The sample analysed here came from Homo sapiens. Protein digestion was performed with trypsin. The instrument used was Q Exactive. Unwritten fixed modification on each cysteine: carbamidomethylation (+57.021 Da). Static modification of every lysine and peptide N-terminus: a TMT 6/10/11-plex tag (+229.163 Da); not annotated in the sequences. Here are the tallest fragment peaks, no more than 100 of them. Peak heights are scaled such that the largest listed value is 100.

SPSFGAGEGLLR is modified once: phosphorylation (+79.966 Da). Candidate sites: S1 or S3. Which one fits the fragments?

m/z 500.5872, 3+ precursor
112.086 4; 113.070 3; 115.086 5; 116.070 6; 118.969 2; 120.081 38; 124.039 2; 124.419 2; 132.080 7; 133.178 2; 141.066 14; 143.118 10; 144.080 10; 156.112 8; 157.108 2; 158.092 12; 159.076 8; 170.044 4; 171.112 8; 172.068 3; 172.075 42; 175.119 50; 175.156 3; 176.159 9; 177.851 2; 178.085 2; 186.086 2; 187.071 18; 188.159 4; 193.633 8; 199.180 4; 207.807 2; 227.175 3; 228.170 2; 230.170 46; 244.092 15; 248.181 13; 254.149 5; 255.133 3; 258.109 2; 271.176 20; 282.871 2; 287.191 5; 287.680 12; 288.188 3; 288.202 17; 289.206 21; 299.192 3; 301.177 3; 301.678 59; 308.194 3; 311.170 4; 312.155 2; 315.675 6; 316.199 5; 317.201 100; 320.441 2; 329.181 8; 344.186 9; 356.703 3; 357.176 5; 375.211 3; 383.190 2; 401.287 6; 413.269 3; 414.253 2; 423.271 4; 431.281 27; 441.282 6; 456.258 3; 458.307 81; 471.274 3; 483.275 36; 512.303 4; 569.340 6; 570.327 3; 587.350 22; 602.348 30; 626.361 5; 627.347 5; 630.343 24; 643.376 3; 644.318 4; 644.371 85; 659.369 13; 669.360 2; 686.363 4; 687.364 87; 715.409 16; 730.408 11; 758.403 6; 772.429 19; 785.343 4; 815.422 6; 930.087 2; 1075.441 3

A modification at S3 accounts for b1 at 317.201 and b2 at 414.253, whereas one at S1 does not. The peptide is SPS[Phospho]FGAGEGLLR; the site is S3.

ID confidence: secure
Ions assigned:
mz,ion
175.119,y1
288.202,y2
401.287,y3
458.307,y4
587.350,y5
644.371,y6
715.409,y7
772.429,y8
317.201,b1
414.253,b2
785.343,b5
157.108,y1-H2O
158.092,y1-NH3
271.176,y2-NH3
441.282,y4-NH3
569.340,y5-H2O
570.327,y5-NH3
626.361,y6-H2O
627.347,y6-NH3
483.275,b3-H3PO4
630.343,b4-H3PO4
687.364,b5-H3PO4
758.403,b6-H3PO4
815.422,b7-H3PO4
289.206,a1
143.118,int GL-CO
159.076,int GE-CO
171.112,int GL
186.086,int GAG
187.071,int GE
199.180,int LL-CO
227.175,int LL
244.092,int GEG
258.109,int AGE
357.176,int GEGL
112.086,immonium R-NH3
120.081,immonium F
230.170,cleaved tag